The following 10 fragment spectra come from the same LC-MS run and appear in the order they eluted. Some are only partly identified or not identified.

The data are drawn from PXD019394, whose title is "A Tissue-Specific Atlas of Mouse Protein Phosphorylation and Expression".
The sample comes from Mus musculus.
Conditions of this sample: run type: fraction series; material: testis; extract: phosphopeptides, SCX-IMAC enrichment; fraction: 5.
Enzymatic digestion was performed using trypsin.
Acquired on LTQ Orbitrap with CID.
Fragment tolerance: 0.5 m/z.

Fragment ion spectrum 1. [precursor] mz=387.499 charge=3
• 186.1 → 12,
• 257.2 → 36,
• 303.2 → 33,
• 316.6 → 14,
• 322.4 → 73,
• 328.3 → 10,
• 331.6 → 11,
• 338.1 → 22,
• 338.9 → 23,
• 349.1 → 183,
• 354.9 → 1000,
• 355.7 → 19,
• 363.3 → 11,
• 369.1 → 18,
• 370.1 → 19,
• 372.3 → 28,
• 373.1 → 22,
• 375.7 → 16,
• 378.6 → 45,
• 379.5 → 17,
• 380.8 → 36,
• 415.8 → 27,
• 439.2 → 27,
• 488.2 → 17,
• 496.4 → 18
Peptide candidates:
#1 ANS[+79.9663]KS[+79.9663]PLQR: near certain
Protein match: CBY1-interacting BAR domain-containing protein 1 (Cibar1, Q8BP22)
Order not fixed by the main ion series: A1-S5, P6-L7, Q8-R9
Annotated peaks: {"257.2": "y(4)^2+", "303.2": "y(2)", "354.9": "p-H3PO4^3+", "380.8": "b(7)-H3PO4^2+", "439.2": "y(7)-H3PO4^2+"}

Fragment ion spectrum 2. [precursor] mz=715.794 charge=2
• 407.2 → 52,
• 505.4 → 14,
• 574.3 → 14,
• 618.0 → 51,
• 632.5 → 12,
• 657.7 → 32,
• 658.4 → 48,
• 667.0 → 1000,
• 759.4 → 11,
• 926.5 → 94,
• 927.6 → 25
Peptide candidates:
#1 S[+79.9663]RT[+79.9663]PPSAPSQSR: very likely
Protein match: Serine/arginine repetitive matrix protein 2 (Srrm2, Q8BTI8)
Order not fixed by the main ion series: S1-T3, P4-R12
Annotated peaks: {"407.2": "b(3)-H3PO4", "667.0": "p-H3PO4^2+", "759.4": "b(7)-H3PO4", "926.5": "y(9)", "927.6": "y(9) M+1"}

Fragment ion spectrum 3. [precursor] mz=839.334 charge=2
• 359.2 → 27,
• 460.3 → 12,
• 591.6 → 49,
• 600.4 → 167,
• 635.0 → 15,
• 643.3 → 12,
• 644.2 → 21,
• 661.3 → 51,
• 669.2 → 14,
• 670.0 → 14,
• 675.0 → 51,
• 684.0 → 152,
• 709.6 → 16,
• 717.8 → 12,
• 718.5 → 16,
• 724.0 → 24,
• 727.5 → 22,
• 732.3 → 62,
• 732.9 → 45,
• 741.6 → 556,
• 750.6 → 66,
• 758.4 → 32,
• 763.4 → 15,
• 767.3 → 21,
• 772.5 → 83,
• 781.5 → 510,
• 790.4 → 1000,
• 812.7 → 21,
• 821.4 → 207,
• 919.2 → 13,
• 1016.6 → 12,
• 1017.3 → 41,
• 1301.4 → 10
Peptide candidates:
#1 SGS[+79.9663]S[+79.9663]PGLRDGSGTPSR: likely
#2 S[+79.9663]GSS[+79.9663]PGLRDGSGTPSR: long shot
Too few site-determining ions to place the modification firmly.
Protein match: Serine/arginine repetitive matrix protein 2 (Srrm2, Q8BTI8)
Annotated peaks (best match): {"359.2": "y(3)", "600.4": "y(12)^2+", "644.2": "y(7)-NH3", "661.3": "y(7)", "675.0": "y(13)-H2O^2+", "684.0": "y(13)^2+", "767.3": "y(14)^2+", "790.4": "p-H3PO4^2+", "1017.3": "b(9)", "1301.4": "b(13)-H2O"}

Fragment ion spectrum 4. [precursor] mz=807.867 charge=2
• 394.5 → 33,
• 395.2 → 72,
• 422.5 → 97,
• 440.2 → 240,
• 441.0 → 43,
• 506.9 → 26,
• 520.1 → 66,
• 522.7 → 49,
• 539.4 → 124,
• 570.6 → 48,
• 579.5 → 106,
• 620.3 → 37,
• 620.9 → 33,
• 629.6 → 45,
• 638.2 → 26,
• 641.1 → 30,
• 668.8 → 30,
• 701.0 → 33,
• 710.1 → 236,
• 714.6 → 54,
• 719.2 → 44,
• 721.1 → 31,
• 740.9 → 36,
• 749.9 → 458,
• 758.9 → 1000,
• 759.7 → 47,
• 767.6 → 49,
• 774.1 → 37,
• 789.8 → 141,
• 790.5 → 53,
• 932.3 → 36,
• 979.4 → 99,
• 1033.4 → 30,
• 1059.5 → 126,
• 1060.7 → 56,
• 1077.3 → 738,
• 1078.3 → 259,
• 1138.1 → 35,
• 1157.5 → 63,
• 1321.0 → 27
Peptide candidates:
#1 VGS[+79.9663]LTPPSS[+79.9663]PKTQR: long shot
#2 VGSLT[+79.9663]PPSS[+79.9663]PKTQR: long shot
#3 VGS[+79.9663]LTPPS[+79.9663]SPKTQR: long shot
Too few site-determining ions to place the modification firmly.
Annotated peaks (best match): {"440.2": "b(5)-H3PO4", "441.0": "b(5)-H3PO4 M+1", "539.4": "y(9)^2+", "629.6": "y(5)", "758.9": "p-H3PO4^2+", "979.4": "y(9)-H3PO4", "1059.5": "y(9)-H2O", "1077.3": "y(9)", "1078.3": "y(9) M+1"}

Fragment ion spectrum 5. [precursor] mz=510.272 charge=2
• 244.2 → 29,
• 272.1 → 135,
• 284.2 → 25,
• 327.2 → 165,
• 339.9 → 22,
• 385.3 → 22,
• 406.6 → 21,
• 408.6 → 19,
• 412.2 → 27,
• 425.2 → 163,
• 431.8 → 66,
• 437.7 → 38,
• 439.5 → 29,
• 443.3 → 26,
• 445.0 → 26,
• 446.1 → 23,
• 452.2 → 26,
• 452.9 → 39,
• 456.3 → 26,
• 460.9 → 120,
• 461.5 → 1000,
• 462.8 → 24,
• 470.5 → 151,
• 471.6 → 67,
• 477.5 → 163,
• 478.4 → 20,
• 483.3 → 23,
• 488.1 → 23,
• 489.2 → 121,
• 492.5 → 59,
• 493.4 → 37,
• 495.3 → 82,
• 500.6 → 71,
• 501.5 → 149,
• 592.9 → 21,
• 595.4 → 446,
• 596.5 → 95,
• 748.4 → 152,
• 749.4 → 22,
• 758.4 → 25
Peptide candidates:
#1 SRT[+79.9663]PLLPR: very likely
Protein match: Serine/arginine repetitive matrix protein 2 (Srrm2, Q8BTI8)
Order not fixed by the main ion series: S1-R2, P4-L5, P7-R8
Annotated peaks: {"244.2": "b(2)", "272.1": "y(2)", "327.2": "b(3)-H3PO4", "385.3": "y(3)", "425.2": "b(3)", "461.5": "p-H3PO4^2+", "501.5": "p-H2O^2+", "595.4": "y(5)", "596.5": "y(5) M+1", "748.4": "b(6)", "749.4": "b(6) M+1", "758.4": "y(6)-H2O"}

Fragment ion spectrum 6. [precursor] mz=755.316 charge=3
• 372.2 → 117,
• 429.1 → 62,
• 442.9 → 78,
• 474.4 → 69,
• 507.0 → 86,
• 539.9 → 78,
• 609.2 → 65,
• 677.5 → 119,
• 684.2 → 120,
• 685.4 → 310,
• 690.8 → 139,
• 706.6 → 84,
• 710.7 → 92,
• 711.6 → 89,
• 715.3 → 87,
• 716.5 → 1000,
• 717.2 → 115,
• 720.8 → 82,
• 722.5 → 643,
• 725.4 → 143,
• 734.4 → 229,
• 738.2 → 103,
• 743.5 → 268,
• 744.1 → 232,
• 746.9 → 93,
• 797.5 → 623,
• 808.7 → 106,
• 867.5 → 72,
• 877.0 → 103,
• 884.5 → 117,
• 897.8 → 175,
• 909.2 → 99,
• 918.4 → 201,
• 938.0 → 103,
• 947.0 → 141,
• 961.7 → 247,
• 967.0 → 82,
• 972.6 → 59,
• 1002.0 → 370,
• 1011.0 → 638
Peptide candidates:
#1 RLS[+79.9663]GDSEEMS[+79.9663]QSPTGLGQPK: long shot
#2 RLSGDS[+79.9663]EEMS[+79.9663]QSPTGLGQPK: long shot
#3 RLS[+79.9663]GDS[+79.9663]EEMSQSPTGLGQPK: long shot
#4 RLS[+79.9663]GDSEEMSQS[+79.9663]PTGLGQPK: long shot
Too few site-determining ions to place the modification firmly.
Annotated peaks (best match): {"372.2": "y(3)", "429.1": "y(4)", "442.9": "y(9)^2+", "507.0": "y(10)^2+", "609.2": "b(5)", "685.4": "b(12)-H3PO4^2+", "690.8": "b(11)^2+", "720.8": "y(13)^2+", "722.5": "p-H3PO4^3+", "725.4": "b(12)-H2O^2+", "734.4": "b(12)^2+", "797.5": "y(8)", "867.5": "y(9)-NH3", "877.0": "y(16)-H2O^2+", "884.5": "y(9)", "918.4": "b(16)^2+", "938.0": "b(17)-H2O^2+", "947.0": "b(17)^2+", "1002.0": "b(18)-H2O^2+", "1011.0": "b(18)^2+"}

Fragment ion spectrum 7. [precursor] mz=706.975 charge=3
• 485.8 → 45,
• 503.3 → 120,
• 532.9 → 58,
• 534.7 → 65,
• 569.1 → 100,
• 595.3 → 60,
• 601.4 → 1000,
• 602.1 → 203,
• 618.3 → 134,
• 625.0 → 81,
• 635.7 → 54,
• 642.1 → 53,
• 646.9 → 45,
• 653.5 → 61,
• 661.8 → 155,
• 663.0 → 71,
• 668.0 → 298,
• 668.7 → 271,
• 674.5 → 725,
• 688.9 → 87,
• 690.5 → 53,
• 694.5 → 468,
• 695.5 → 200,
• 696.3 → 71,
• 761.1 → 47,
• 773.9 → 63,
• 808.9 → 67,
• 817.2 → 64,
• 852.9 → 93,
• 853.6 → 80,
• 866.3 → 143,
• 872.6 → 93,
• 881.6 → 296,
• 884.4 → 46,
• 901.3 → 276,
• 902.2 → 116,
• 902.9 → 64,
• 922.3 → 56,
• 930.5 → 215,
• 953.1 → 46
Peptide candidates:
#1 LQEELDRS[+79.9663]PS[+79.9663]SVDGSAIR: toss-up
#2 LQEELDRS[+79.9663]PSS[+79.9663]VDGSAIR: long shot
#3 LQEELDRSPS[+79.9663]S[+79.9663]VDGSAIR: long shot
Too few site-determining ions to place the modification firmly.
Protein match: Cilia- and flagella-associated protein 119 (Cfap119, Q6NZQ0)
Annotated peaks (best match): {"485.8": "y(10)-H3PO4^2+", "503.3": "y(5)", "595.3": "b(5)-H2O", "618.3": "y(6) or y(11)^2+", "674.5": "p-H3PO4^3+", "808.9": "b(13)^2+", "884.4": "b(7)", "930.5": "y(16)-H2O^2+"}

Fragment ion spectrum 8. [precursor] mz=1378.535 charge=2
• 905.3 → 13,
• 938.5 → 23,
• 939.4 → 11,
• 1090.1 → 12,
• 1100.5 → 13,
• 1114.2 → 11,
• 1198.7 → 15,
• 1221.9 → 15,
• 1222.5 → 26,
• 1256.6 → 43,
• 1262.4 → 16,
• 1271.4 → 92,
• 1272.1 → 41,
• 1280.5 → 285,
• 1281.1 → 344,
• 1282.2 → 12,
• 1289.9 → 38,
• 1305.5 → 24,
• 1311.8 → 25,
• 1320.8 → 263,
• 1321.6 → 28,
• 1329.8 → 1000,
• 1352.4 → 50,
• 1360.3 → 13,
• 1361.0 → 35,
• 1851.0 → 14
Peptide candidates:
#1 SQSEEQSEAS[+79.9663]S[+79.9663]EHLEQFTQSAEK: long shot
#2 SQSEEQSEAS[+79.9663]SEHLEQFTQS[+79.9663]AEK: long shot
#3 SQSEEQSEASS[+79.9663]EHLEQFTQS[+79.9663]AEK: long shot
Too few site-determining ions to place the modification firmly.
Annotated peaks (best match): {"905.3": "b(8)", "938.5": "y(8)", "939.4": "y(8) M+1", "1256.6": "b(22)-H3PO4^2+", "1271.4": "y(21)^2+", "1305.5": "b(22)^2+", "1329.8": "p-H3PO4^2+"}

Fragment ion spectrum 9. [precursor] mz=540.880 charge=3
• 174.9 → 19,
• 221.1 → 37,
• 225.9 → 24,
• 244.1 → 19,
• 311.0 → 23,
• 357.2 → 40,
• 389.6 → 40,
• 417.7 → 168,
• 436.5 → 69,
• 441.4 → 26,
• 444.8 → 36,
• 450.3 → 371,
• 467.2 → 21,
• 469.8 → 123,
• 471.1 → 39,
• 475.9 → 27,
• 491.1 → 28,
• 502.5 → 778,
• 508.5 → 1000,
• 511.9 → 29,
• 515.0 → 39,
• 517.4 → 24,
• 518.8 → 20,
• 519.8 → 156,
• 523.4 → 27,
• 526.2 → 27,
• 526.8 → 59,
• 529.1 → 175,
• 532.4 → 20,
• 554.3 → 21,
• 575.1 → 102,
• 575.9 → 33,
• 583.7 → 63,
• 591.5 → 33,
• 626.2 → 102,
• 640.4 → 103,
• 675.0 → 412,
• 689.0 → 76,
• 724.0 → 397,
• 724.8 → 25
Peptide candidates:
#1 SSS[+79.9663]IQS[+79.9663]WMLHER: likely
#2 S[+79.9663]SSIQS[+79.9663]WMLHER: long shot
#3 SS[+79.9663]SIQS[+79.9663]WMLHER: long shot
Too few site-determining ions to place the modification firmly.
Annotated peaks (best match): {"244.1": "b(3)-H3PO4", "357.2": "b(4)-H3PO4", "436.5": "y(6)^2+", "441.4": "y(3)", "508.5": "p-H3PO4^3+", "519.8": "y(7)^2+", "554.3": "y(4)", "575.1": "y(8)-H2O^2+ or y(8)-NH3^2+", "583.7": "y(8)^2+", "591.5": "y(9)-H3PO4^2+", "640.4": "y(9)^2+", "675.0": "b(11)-H3PO4^2+ or y(10)-H3PO4^2+", "724.0": "y(10)^2+ or b(11)^2+"}

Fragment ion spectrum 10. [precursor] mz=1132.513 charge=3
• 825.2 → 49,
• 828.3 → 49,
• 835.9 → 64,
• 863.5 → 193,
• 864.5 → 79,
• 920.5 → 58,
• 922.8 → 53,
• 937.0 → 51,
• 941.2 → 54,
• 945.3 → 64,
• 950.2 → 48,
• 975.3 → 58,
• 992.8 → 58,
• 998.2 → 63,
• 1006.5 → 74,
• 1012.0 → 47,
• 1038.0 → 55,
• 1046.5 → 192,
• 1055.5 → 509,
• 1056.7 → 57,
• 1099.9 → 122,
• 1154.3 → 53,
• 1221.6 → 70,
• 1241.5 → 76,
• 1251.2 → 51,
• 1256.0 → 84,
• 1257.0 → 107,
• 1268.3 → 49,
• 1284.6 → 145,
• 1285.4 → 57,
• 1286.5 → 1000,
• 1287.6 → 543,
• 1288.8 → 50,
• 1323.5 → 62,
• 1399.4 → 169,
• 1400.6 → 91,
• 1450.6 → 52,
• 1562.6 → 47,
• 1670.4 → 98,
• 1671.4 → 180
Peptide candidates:
#1 GYES[+79.9663]PTLSKDYEGYPASAIPDVQEEDTVVR: likely
Annotated peaks: {"828.3": "b(7)", "863.5": "y(16)^2+", "945.3": "b(9)-H3PO4", "975.3": "y(8)", "1006.5": "b(19)-H3PO4^2+", "1038.0": "y(19)^2+", "1046.5": "b(19)-H2O^2+", "1055.5": "b(19)^2+", "1099.9": "p-H3PO4^3+", "1284.6": "y(23)^2+", "1286.5": "y(11)", "1287.6": "y(11) M+1", "1399.4": "y(12)", "1450.6": "b(12)", "1562.6": "b(29)-H3PO4^2+", "1670.4": "b(14)"}